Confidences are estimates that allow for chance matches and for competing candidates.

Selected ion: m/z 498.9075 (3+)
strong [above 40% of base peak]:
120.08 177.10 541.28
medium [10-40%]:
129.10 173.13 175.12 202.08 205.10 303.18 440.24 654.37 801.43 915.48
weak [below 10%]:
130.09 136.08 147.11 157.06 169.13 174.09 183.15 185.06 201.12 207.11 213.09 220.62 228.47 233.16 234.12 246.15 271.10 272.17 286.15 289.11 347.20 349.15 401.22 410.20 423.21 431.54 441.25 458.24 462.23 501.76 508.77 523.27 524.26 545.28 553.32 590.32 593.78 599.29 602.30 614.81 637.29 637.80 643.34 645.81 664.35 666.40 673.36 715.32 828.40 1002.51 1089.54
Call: GFSNSSNFITHQR (99%)
Modifications: none
Monoisotopic mass: 1493.7011 Da
Error: -0.3 ppm
Cleavages seen: 11 of 12
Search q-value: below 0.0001
Protein: Zinc finger and SCAN domain-containing protein 2 (ZSCAN2, Q7Z7L9)
Position in protein: 594-606
Taxon: Homo sapiens
Measured neutral mass: 1493.701 Da
Explained peaks: 175.12 is y(1); 303.18 is y(2); 440.24 is y(3); 220.62 is y(3)^2+; 541.28 is y(4); 654.37 is y(5); 801.43 is y(6); 401.22 is y(6)^2+; 915.48 is y(7); 458.24 is y(7)^2+; 1002.51 is y(8); 501.76 is y(8)^2+; 1089.54 is y(9); 545.28 is y(9)^2+; 602.30 is y(10)^2+; 645.81 is y(11)^2+; 205.10 is b(2); 286.15 is y(2)-17; 423.21 is y(3)-17; 523.27 is y(4)-18; 524.26 is y(4)-17; 593.78 is y(10)-17^2+; 177.10 is a(2); 174.09 is internal-SN-28; 202.08 is internal-SN; 271.10 is internal-SNS-18; 289.11 is internal-SNS; 349.15 is internal-FSN; 120.08 is imm(F)
Looks chimeric with: HFSQGSALILHQR, charge 3, m/z 498.60; its peaks: 553.32 is y(4); 666.40 is y(5); 715.32 is b(7); 828.40 is b(8)

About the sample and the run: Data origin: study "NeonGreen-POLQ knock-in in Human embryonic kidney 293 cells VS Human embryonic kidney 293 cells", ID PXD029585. The sample material stems from Homo sapiens. Experimental condition: strain: HEK-293T; material: nuclear extract; extract: mNeonGreen-Trap immunoprecipitation. The digest was prepared with trypsin. Tandem mass spectra were obtained on Orbitrap Exploris 480 by means of HCD fragmentation.